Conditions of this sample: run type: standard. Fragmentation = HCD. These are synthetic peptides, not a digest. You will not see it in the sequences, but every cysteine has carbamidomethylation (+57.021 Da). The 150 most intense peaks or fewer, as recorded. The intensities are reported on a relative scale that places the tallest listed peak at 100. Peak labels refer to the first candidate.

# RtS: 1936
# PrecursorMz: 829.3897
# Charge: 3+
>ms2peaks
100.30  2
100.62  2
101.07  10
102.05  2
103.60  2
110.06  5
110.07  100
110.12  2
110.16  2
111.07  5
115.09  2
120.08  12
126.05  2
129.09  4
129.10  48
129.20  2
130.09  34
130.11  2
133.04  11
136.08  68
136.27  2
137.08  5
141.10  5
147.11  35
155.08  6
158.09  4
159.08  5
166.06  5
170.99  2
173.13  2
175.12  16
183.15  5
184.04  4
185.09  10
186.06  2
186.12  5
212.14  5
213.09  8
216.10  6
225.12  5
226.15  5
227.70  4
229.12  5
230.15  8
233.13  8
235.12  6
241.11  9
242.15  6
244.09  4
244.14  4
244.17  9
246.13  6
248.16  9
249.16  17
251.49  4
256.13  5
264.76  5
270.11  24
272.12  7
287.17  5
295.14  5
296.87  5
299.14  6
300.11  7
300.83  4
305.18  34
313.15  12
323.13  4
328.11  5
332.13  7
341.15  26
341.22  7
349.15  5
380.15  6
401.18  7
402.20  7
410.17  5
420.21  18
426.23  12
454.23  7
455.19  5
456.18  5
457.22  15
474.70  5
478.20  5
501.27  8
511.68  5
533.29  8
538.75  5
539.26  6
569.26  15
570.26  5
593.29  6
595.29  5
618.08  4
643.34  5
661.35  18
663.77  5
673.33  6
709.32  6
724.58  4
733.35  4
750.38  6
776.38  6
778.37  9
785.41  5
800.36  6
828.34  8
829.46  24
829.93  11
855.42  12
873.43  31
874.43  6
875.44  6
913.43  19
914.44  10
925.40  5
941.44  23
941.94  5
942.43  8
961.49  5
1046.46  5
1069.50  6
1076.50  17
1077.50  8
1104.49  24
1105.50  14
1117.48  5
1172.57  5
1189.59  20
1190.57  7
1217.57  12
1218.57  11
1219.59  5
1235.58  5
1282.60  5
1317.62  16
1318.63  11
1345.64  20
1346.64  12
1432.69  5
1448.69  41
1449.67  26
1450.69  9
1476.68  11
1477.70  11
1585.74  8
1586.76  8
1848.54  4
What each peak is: 147.11 is y1 | 248.16 is y2 | 305.18 is y3 | 420.21 is y4 | 533.29 is y5 | 661.35 is y7 | 776.38 is y8 | 873.43 is y9 | 593.29 is b4 | 778.37 is b6 | 941.44 is b7 | 1104.49 is b8 | 1217.57 is b9 | 1345.64 is b10 | 673.33 is b10^2 | 1476.68 is b11 | 129.10 is y1-H2O | 130.09 is y1-NH3 | 230.15 is y2-H2O | 287.17 is y3-H2O | 402.20 is y4-H2O | 643.34 is y7-H2O | 855.42 is y9-H2O | 249.16 is a2 | 913.43 is a7 | 1076.50 is a8 | 1189.59 is a9 | 1448.69 is a11 | 159.08 is internal-GT | 185.09 is internal-PD-CO | 213.09 is internal-PD | 229.12 is internal-LD | 235.12 is internal-HP | 242.15 is internal-LQ | 244.09 is internal-DGA | 270.11 is internal-PDG | 341.15 is internal-PDGA | 349.15 is internal-QGY | 454.23 is internal-PDGAL | 569.26 is internal-PDGALD | 101.07 is imm Q | 110.07 is imm H | 133.04 is imm C(cam) | 136.08 is imm Y | 111.07 is imm H+i | 130.11 is y1-H2O+i | 137.08 is imm Y+i | 570.26 is internal-PDGALD+i | 874.43 is y9+i | 875.44 is y9+2i | 914.44 is a7+i | 1077.50 is a8+i | 1105.50 is b8+i | 1218.57 is b9+i | 1346.64 is b10+i
Assignment: LYCRQGYYLQMHPDGALDGTK
Match probability: 99%
Theoretical neutral mass: 2485.1519 Da
Matched intensity: 61%
Measured neutral mass: 2485.147 Da
Residues the ladder does not order: L1-R4, Q5-G6, G15-A16